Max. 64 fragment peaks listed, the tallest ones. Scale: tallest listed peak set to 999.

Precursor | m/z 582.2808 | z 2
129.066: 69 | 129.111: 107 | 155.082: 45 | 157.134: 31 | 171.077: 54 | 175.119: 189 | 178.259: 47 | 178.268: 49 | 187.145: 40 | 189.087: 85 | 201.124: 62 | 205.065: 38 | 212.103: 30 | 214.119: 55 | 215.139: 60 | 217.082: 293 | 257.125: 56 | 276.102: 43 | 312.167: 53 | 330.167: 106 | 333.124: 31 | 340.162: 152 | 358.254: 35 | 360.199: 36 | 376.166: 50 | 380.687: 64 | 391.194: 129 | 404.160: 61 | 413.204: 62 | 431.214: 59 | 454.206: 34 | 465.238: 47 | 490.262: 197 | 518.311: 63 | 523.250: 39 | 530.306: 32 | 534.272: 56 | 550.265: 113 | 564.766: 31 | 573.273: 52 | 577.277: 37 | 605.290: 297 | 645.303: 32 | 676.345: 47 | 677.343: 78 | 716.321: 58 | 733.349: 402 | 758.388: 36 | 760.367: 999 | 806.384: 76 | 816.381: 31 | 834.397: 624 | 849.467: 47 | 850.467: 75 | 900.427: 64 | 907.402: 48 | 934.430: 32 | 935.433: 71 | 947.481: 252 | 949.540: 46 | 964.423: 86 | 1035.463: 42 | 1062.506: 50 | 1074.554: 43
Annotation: y1 (175.12) | int. LT-CO (187.15) | a2 (189.09) | int. LT (215.14) | b2 (217.08) | b3 (330.17) | y3 (391.19) | b4-H2O (413.20) | b4 (431.21) | y8-H2O^2 (465.24) | y4 (490.26) | y9-NH3^2 (523.25) | p-H2O^2 (573.27) | y5 (605.29) | y6-NH3 (716.32) | y6 (733.35) | y7-H2O (816.38) | y7 (834.40) | y8 (947.48) | y9 (1062.51)
Rank 1: TDLTQDVSER
Estimated confidence: very strong
Mods: none
Molecular formula: C46H78N14O21
Theoretical neutral mass: 1162.5466 Da
Explained intensity: 48%
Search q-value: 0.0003
From protein: Protein HflC (hflC, Q2K6H1)
Measured neutral mass: 1162.547 Da
Likely also present: GAAGM(+15.99)PEMLDR [z=2] - b2 (129.07) | b4 (257.13) | b5 (404.16) | y4 (534.27) | y6 (760.37) | y7 (907.40) | y8 (964.42) | y9 (1035.46)

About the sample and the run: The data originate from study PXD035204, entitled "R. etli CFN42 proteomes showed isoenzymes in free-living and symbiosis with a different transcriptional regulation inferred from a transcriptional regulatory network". Origin (species): Rhizobium etli CFN 42. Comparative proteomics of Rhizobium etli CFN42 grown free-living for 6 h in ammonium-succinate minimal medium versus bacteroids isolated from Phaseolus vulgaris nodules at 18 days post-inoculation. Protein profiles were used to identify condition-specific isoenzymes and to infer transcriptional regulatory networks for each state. Experimental condition: strain: CFN42; material: free-living cells; setting: free-living culture; time: 6 h growth; medium: minimal medium with ammonium chloride and succinate. The proteins underwent trypsin digestion. The instrument in this experiment was LTQ; ions were fragmented by HCD.